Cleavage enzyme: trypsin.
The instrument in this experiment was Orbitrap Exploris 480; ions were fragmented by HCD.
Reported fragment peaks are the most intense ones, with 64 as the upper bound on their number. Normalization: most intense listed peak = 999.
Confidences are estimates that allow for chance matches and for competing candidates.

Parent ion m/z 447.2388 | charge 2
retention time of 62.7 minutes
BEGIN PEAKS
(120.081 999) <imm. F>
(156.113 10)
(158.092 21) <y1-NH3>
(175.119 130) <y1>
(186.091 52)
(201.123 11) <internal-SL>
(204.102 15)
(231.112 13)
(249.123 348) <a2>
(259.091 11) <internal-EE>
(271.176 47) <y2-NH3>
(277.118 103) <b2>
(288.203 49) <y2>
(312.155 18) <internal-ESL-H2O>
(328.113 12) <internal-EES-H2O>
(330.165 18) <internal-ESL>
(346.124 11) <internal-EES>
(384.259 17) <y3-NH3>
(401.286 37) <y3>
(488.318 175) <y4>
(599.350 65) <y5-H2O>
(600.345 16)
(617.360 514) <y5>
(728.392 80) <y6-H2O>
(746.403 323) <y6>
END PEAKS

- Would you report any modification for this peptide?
  None.

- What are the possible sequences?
  FEESLLR, confident

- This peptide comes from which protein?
  Uncharacterized protein (AXG93_2752s1650, A0A176VTM5), residues 1016 to 1022.

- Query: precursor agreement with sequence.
  m/z calculated: 447.2400. Resulting error: -2.7 ppm.

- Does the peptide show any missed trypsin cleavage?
  Count: 0.